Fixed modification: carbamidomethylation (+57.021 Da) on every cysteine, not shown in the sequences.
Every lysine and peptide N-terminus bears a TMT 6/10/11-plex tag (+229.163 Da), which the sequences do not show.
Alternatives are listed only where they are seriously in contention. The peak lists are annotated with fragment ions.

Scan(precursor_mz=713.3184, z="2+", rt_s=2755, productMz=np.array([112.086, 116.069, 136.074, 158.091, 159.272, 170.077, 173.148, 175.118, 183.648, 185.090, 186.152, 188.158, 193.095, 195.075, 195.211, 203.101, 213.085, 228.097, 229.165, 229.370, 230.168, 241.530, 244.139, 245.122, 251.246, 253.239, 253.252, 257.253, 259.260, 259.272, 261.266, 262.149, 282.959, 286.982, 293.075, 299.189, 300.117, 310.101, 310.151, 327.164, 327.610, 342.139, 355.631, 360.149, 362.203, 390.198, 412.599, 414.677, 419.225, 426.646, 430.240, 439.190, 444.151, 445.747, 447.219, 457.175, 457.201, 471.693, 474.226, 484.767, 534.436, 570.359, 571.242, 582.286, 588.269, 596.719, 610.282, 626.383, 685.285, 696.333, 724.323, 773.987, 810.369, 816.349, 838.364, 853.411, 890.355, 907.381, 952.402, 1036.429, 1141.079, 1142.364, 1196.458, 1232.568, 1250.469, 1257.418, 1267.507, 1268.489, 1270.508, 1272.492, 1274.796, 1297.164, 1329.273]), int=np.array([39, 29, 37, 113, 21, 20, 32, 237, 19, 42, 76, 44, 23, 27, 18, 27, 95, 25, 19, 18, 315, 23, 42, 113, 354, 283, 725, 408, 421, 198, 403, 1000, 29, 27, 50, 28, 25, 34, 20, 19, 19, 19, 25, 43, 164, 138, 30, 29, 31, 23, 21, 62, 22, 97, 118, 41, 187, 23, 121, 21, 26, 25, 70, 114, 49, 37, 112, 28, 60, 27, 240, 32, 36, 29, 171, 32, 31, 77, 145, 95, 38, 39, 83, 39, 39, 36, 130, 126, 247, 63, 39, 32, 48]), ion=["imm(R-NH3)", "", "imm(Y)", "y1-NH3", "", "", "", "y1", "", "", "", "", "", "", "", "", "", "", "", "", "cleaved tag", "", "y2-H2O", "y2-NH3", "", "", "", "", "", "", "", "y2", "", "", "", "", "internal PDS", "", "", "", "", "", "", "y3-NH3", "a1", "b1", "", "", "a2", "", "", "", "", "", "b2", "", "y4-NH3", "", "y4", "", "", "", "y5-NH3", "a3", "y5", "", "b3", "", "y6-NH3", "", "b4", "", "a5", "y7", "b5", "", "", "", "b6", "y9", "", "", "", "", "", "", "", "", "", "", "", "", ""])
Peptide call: CGYNNNPDSR
Estimated probability: 99%
Mods: only the fixed ones; Theoretical neutral mass: 1424.6306 Da; Error: -5.8 ppm; Backbone bonds with an ion: 8 of 9; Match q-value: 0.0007; Taxon: Mytilus galloprovincialis; Measured neutral mass: 1424.622 Da; Residues the ladder does not order: P7-D8

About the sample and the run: The sample material stems from Mytilus galloprovincialis. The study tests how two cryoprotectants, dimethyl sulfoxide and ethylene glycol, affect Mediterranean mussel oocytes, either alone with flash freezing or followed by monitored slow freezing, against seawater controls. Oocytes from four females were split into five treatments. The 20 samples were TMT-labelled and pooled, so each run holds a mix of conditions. The proteins underwent trypsin digestion. For these measurements the instrument was LTQ Orbitrap Elite.